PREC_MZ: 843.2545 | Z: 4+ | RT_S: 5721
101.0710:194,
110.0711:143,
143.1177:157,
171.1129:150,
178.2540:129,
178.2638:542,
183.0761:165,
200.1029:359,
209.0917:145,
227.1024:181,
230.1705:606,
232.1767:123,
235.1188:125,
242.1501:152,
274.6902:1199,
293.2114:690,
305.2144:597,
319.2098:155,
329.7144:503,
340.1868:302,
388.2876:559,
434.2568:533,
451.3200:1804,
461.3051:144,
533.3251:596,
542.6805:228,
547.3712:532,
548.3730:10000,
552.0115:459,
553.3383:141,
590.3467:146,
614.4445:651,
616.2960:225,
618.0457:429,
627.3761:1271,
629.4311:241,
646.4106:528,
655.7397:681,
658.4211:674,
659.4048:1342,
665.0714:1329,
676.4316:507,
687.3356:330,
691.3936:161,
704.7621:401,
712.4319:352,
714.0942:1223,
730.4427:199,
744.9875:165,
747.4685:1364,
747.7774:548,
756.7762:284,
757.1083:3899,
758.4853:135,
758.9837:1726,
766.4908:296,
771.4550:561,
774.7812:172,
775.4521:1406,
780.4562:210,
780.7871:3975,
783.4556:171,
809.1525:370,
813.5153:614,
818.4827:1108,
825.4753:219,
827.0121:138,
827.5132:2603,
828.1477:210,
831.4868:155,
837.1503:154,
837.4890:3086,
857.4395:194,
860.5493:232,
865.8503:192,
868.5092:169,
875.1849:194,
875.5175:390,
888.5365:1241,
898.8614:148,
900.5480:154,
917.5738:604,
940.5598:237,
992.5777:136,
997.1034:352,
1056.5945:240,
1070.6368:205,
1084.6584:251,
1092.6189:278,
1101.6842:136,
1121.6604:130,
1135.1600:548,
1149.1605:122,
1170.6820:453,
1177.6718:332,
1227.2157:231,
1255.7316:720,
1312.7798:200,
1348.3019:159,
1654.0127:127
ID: [TMTpro]-EVIELPVK[TMTpro]HPELFEALGIAQPK[TMTpro] (secure, 99%)
Modifications: a TMTpro tag on the N-terminus, a TMTpro tag on K8 and a TMTpro tag on K22; Formula: C139[13C]21H260N30[15N]6O41; Calculated mass: 3368.9893 Da; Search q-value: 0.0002; Source protein: 26S proteasome regulatory subunit 8 (Psmc5, P62196); Residues: 163-184; Organism: Mus musculus
Explained peaks:
m/z 451.32: y1 +K[TMTpro]
m/z 548.37: y2 +P
m/z 274.69: y2^2
m/z 676.43: y3 +Q
m/z 747.47: y4 +A
m/z 860.55: y5 +I
m/z 917.57: y6 +G
m/z 865.85: y18^3
m/z 434.26: b1 +[TMTpro]-E
m/z 533.33: b2 +V
m/z 646.41: b3 +I
m/z 775.45: b4 +E
m/z 888.54: b5 +L
m/z 1084.66: b7 +PV
m/z 758.98: b8^2 +K[TMTpro]
m/z 1654.01: b9 +H
m/z 827.51: b9^2
m/z 552.01: b9^3
m/z 940.56: b11^2 +PE
m/z 627.38: b11^3
m/z 997.10: b12^2 +L
m/z 665.07: b12^3
m/z 1070.64: b13^2 +F
m/z 714.09: b13^3
m/z 1135.16: b14^2 +E
m/z 757.11: b14^3
m/z 1170.68: b15^2 +A
m/z 780.79: b15^3
m/z 1227.22: b16^2 +L
m/z 818.48: b16^3
m/z 1255.73: b17^2 +G
m/z 837.49: b17^3
m/z 875.18: b18^3 +I
m/z 898.86: b19^3 +A
m/z 658.42: y3-H2O
m/z 659.40: y3-NH3
m/z 730.44: y4-NH3
m/z 900.55: y6-NH3
m/z 143.12: int LG-CO
m/z 171.11: int LG
m/z 200.10: int AQ
m/z 209.09: int PE-H2O
m/z 227.10: int PE
m/z 235.12: int HP
m/z 242.15: int ALG
m/z 340.19: int ELP
m/z 616.30: int PELFE
m/z 629.43: int PVK[TMTpro]
m/z 687.34: int PELFEA
m/z 766.49: int PVK[TMTpro]H
m/z 101.07: imm Q
m/z 110.07: imm H
m/z 305.21: tag ion
m/z 875.52: b18^3+i

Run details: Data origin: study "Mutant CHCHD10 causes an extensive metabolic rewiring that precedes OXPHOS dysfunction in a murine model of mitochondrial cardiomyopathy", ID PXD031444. The biological source of the sample is Mus musculus. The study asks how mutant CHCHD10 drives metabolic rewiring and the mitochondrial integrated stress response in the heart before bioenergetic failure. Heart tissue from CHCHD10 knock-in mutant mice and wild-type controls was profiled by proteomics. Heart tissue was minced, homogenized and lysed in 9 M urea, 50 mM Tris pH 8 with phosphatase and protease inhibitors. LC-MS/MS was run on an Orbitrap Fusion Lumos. Protein cleavage by trypsin. Tandem mass spectra were obtained on Orbitrap Fusion Lumos by means of HCD fragmentation.